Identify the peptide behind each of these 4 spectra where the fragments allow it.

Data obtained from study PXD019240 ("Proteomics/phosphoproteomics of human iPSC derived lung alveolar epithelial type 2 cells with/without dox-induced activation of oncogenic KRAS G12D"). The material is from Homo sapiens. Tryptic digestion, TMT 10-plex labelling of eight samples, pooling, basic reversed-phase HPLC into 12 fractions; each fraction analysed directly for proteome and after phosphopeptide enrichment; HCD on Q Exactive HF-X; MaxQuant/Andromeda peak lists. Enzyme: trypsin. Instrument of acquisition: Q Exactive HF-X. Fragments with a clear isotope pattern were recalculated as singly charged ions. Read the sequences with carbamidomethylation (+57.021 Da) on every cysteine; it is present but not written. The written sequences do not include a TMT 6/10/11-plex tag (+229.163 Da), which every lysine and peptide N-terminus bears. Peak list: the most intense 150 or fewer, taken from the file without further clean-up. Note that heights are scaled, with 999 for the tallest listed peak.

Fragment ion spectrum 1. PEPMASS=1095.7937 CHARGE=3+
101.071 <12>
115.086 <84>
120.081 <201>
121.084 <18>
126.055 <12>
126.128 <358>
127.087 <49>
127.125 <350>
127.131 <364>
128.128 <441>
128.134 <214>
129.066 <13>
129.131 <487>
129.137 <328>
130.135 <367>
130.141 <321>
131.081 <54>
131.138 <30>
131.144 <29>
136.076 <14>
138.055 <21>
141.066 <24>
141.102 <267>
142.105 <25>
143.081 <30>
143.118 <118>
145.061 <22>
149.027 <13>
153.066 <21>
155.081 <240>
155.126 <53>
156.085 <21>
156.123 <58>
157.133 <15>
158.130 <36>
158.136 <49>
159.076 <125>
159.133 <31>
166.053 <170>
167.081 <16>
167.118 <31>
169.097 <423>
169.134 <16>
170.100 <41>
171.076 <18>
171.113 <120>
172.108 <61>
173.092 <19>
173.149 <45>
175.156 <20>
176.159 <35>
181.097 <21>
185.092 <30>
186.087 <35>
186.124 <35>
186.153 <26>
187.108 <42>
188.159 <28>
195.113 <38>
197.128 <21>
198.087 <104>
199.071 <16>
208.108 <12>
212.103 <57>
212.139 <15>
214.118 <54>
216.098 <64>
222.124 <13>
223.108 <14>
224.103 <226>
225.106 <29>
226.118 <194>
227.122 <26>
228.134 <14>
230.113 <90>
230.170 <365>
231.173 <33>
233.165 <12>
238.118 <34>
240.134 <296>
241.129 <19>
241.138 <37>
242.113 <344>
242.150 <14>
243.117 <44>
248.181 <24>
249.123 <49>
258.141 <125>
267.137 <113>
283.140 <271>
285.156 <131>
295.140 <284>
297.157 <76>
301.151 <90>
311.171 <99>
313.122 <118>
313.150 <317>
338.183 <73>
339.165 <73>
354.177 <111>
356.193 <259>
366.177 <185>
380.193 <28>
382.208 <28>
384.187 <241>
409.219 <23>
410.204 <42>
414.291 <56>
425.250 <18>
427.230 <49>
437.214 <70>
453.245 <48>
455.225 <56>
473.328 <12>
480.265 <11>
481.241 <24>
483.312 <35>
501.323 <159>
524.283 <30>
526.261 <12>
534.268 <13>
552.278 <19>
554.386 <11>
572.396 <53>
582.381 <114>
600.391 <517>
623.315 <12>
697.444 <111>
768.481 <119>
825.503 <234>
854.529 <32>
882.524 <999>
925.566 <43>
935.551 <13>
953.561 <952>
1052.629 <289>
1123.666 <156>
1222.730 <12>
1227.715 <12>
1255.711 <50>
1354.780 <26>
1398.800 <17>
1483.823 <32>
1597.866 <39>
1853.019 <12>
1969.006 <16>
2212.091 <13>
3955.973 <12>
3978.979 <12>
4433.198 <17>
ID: SYSSLMKVENM[Oxidation]SSNQDGNDS[Phospho]DEFM[Oxidation] - fair, 65% / SYSSLMKVENM[Oxidation]SS[Phospho]NQDGNDSDEFM[Oxidation] - speculative, 15% / SYSSLMKVENM[Oxidation]S[Phospho]SNQDGNDSDEFM[Oxidation] - speculative, 15%
The fragments leave the site open.
Peaks accounted for, assuming the first: [(101.071, "Imm-Q"), (120.081, "Imm-F"), (121.084, "Imm-F 13C"), (126.128, "tag reporter"), (127.125, "tag reporter"), (127.131, "tag reporter"), (128.128, "tag reporter"), (128.134, "tag reporter"), (129.131, "tag reporter"), (129.137, "tag reporter"), (130.135, "tag reporter"), (130.141, "tag reporter"), (131.138, "tag reporter"), (131.144, "tag reporter"), (136.076, "Imm-Y"), (166.053, "y1"), (230.170, "tag ion"), (231.173, "tag ion 13C"), (249.123, "y2-64"), (313.122, "y2"), (480.265, "b2"), (1227.715, "a7"), (1255.711, "b7"), (1354.780, "b8"), (1483.823, "b9"), (1597.866, "b10"), (1969.006, "b14-64"), (2212.091, "b16-64")]

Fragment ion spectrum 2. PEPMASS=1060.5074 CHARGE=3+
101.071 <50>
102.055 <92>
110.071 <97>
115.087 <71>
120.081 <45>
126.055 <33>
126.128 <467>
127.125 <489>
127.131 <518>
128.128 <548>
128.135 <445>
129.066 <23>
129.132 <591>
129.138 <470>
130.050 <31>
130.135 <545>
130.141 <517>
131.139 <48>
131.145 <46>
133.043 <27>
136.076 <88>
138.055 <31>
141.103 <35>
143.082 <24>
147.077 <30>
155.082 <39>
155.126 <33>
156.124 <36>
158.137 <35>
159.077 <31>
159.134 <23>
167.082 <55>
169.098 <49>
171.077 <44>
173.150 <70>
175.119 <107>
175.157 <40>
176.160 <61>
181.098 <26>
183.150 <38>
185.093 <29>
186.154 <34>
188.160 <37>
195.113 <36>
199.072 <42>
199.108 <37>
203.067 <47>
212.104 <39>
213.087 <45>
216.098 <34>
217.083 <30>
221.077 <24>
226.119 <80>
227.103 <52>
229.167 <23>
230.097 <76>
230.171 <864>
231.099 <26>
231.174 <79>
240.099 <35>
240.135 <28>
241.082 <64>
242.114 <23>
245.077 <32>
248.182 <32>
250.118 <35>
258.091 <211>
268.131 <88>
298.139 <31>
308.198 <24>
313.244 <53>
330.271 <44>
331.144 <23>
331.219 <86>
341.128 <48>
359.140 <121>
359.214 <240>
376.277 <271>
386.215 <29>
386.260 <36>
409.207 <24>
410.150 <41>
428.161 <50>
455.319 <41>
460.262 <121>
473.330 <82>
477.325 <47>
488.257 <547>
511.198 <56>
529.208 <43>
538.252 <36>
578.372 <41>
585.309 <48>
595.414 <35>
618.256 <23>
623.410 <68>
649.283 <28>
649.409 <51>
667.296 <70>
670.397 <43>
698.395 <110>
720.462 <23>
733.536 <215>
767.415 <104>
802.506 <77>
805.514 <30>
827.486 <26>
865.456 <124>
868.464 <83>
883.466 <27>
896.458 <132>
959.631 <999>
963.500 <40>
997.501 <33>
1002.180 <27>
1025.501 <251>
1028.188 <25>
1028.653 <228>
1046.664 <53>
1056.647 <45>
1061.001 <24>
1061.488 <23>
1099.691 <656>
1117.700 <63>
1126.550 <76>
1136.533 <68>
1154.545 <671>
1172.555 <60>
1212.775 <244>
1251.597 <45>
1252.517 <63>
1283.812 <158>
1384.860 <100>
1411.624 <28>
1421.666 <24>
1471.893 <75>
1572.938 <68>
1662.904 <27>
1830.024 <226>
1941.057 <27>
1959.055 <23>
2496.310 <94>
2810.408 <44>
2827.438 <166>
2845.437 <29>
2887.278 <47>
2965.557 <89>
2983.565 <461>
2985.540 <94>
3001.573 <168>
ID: EEPLS[Phospho]EEEPCTSTAIAS[Phospho]PEKK - firm, 99%
Formula: C121[13C]12H220N27[15N]3O52P2S
Precursor mass error: +0.0 ppm
Peaks accounted for: [(102.055, "Imm-E"), (126.128, "tag reporter"), (127.125, "tag reporter"), (127.131, "tag reporter"), (128.128, "tag reporter"), (128.135, "tag reporter"), (129.132, "tag reporter"), (129.138, "tag reporter"), (130.135, "tag reporter"), (130.141, "tag reporter"), (131.139, "tag reporter"), (131.145, "tag reporter"), (133.043, "Imm-C(cam)"), (199.108, "internal-EP-28"), (227.103, "internal-EP"), (230.097, "internal-PC-28"), (230.171, "tag ion"), (231.099, "internal-PC-28 13C"), (231.174, "tag ion 13C"), (258.091, "internal-PC"), (331.219, "a1"), (341.128, "internal-PCT-18"), (359.140, "internal-PCT"), (359.214, "b1"), (376.277, "y1"), (460.262, "a2"), (488.257, "b2"), (585.309, "b3"), (618.256, "internal-PCTSTA"), (670.397, "a4"), (698.395, "b4"), (733.536, "y2"), (767.415, "b5-98"), (896.458, "b6-98"), (959.631, "y4"), (1025.501, "b7-98"), (1028.653, "y5-98"), (1099.691, "y6-98"), (1154.545, "b8-98"), (1212.775, "y7-98"), (1251.597, "b9-98"), (1252.517, "b8"), (1283.812, "y8-98"), (1384.860, "y9-98"), (1411.624, "b10-98"), (1471.893, "y10-98"), (1572.938, "y11-98"), (1830.024, "y13-98"), (1959.055, "y14-98")]

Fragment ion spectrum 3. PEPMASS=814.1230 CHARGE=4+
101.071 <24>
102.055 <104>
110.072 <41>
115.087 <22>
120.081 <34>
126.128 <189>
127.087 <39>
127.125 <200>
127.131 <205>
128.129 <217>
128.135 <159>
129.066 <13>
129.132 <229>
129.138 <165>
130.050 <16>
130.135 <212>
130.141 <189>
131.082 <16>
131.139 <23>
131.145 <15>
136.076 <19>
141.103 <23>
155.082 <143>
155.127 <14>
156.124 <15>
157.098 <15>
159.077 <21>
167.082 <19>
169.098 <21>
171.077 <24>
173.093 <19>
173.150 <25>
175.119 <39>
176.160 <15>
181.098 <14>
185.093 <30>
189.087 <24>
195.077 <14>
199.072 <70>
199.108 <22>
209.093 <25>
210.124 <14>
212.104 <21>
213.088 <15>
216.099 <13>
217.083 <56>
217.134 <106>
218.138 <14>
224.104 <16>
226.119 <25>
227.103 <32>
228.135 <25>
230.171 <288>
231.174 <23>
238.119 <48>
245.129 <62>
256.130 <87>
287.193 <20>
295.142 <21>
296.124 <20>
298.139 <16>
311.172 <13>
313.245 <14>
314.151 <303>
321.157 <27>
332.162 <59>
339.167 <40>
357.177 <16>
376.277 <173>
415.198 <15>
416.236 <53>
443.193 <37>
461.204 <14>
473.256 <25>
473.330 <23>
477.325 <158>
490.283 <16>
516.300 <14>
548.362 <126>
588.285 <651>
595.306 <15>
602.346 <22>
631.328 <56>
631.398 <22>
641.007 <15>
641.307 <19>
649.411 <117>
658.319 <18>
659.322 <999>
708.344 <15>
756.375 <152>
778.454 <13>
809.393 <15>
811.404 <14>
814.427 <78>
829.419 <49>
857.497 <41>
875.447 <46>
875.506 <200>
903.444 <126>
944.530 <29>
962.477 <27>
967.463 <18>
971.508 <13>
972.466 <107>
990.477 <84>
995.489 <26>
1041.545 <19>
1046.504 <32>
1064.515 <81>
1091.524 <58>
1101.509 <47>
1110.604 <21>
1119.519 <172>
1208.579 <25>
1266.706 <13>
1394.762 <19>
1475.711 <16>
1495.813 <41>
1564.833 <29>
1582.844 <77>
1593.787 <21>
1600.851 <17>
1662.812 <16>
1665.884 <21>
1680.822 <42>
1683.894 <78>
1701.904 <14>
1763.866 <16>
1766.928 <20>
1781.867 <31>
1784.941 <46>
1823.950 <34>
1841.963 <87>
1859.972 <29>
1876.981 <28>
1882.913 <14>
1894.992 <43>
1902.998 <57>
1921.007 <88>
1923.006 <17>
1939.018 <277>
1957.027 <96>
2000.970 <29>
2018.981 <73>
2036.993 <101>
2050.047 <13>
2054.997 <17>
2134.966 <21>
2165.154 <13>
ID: GEGDAPFSEPGTTSTQRPS[Phospho]S[Phospho]PETATK - tentative, 60% / GEGDAPFSEPGTTST[Phospho]QRPSS[Phospho]PETATK - speculative, 20% / GEGDAPFSEPGTTS[Phospho]TQRPSS[Phospho]PETATK - speculative, 10% / GEGDAPFSEPGTT[Phospho]STQRPSS[Phospho]PETATK - speculative, 5%
The fragments leave the site open.
Peaks accounted for, assuming the first: [(101.071, "Imm-Q"), (102.055, "Imm-E"), (120.081, "Imm-F"), (126.128, "tag reporter"), (127.087, "internal-PG-28"), (127.125, "tag reporter"), (127.131, "tag reporter"), (128.129, "tag reporter"), (128.135, "tag reporter"), (129.132, "tag reporter"), (129.138, "tag reporter"), (130.135, "tag reporter"), (130.141, "tag reporter"), (131.082, "internal-GT-28"), (131.139, "tag reporter"), (131.145, "tag reporter"), (141.103, "internal-AP-28"), (155.082, "internal-PG"), (159.077, "internal-GT"), (169.098, "internal-AP"), (171.077, "internal-TS-18"), (173.093, "internal-TA"), (189.087, "internal-TS"), (199.072, "internal-SE-18"), (199.108, "internal-EP-28"), (209.093, "internal-EP-18"), (217.083, "internal-SE"), (217.134, "internal-PF-28"), (218.138, "internal-PF-28 13C"), (227.103, "internal-EP"), (230.171, "tag ion"), (231.174, "tag ion 13C"), (238.119, "internal-PGT-18"), (245.129, "internal-PF"), (256.130, "internal-PGT"), (287.193, "b1"), (314.151, "internal-PFS-18"), (332.162, "internal-PFS"), (357.177, "internal-PGTT"), (376.277, "y1"), (416.236, "b2"), (461.204, "internal-PFSE"), (473.256, "b3"), (477.325, "y2"), (548.362, "y3"), (588.285, "b4"), (631.328, "a5"), (631.398, "y4-18"), (641.307, "b5-18"), (649.411, "y4"), (659.322, "b5"), (756.375, "b6"), (778.454, "y5"), (857.497, "y6-18"), (875.447, "a7"), (875.506, "y6"), (903.444, "b7"), (944.530, "y7-98"), (962.477, "a8"), (972.466, "b8-18"), (990.477, "b8"), (1091.524, "a9"), (1101.509, "b9-18"), (1119.519, "b9"), (1208.579, "y9-98"), (1593.787, "y12-98"), (1680.822, "y13-98"), (1781.867, "y14-98"), (1882.913, "y15-98"), (2036.993, "y17-98"), (2134.966, "y17")]

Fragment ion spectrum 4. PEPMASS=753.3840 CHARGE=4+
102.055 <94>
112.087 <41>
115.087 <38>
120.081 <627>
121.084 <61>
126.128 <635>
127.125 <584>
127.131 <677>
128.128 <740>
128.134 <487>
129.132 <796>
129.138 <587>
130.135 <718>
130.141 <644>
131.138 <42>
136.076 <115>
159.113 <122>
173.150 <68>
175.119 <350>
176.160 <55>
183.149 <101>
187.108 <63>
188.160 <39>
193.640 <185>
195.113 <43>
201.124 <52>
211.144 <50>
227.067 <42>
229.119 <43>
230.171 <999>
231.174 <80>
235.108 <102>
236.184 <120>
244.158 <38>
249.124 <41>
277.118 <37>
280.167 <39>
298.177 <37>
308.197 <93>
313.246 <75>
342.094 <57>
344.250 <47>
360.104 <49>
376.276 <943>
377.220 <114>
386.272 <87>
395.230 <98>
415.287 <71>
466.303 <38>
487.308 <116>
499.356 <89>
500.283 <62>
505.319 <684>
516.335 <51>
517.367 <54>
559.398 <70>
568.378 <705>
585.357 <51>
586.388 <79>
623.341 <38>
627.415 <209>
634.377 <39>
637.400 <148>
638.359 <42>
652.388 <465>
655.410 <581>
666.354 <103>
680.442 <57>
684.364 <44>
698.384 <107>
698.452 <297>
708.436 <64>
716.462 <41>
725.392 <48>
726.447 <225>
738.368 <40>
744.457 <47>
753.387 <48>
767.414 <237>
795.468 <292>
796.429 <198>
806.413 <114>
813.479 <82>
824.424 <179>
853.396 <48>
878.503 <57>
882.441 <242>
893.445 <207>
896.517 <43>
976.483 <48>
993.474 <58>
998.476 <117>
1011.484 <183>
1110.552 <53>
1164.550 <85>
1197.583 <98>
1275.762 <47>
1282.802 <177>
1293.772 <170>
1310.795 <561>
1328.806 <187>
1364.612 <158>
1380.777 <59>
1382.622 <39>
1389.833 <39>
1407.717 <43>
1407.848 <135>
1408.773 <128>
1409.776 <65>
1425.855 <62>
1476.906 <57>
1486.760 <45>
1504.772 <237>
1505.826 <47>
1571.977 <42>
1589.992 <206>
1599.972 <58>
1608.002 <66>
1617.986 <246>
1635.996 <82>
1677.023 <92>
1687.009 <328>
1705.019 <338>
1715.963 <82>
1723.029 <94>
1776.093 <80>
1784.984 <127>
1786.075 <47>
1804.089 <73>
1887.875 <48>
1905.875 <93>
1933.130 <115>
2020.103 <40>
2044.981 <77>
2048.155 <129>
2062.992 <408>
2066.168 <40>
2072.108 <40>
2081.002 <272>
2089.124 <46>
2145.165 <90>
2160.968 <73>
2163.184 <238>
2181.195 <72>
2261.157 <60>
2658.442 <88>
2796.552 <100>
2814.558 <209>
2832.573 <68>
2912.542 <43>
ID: RLS[Phospho]SAST[Phospho]GKPPLSVEDDFEK - tentative, 45% / RLSS[Phospho]AST[Phospho]GKPPLSVEDDFEK - speculative, 30% / RLS[Phospho]SAS[Phospho]TGKPPLSVEDDFEK - speculative, 10% / RLSS[Phospho]AS[Phospho]TGKPPLSVEDDFEK - speculative, 10%
The fragments leave the site open.
Peaks accounted for, assuming the first: [(102.055, "Imm-E"), (112.087, "Imm-R-17"), (120.081, "Imm-F"), (121.084, "Imm-F 13C"), (126.128, "tag reporter"), (127.125, "tag reporter"), (127.131, "tag reporter"), (128.128, "tag reporter"), (128.134, "tag reporter"), (129.132, "tag reporter"), (129.138, "tag reporter"), (130.135, "tag reporter"), (130.141, "tag reporter"), (131.138, "tag reporter"), (193.640, "b1^2"), (230.171, "tag ion"), (231.174, "tag ion 13C"), (244.158, "y2-18^2"), (280.167, "internal-PLS-18"), (298.177, "internal-PLS"), (308.197, "internal-PPL"), (342.094, "internal-EDD-18"), (360.104, "internal-EDD"), (376.276, "y1"), (386.272, "b1"), (395.230, "internal-PPLS"), (487.308, "y2-18"), (499.356, "b2"), (505.319, "y2"), (568.378, "b3-98"), (623.341, "internal-PPLSVE"), (634.377, "y3-18"), (638.359, "a3"), (652.388, "y3"), (655.410, "b4-98"), (666.354, "b3"), (726.447, "b5-98"), (753.387, "precursor^4"), (767.414, "y4"), (796.429, "a5"), (806.413, "b5-18"), (813.479, "b6-98"), (824.424, "b5"), (882.441, "y5"), (893.445, "b6-18"), (993.474, "y6-18"), (1011.484, "y6"), (1110.552, "y7"), (1197.583, "y8"), (1407.717, "y10"), (1408.773, "b9-98"), (1409.776, "b9-98 13C"), (1486.760, "y11-18"), (1504.772, "y11"), (1505.826, "b10-98"), (1715.963, "b12-98"), (2089.124, "y15-98"), (2261.157, "b17-98")]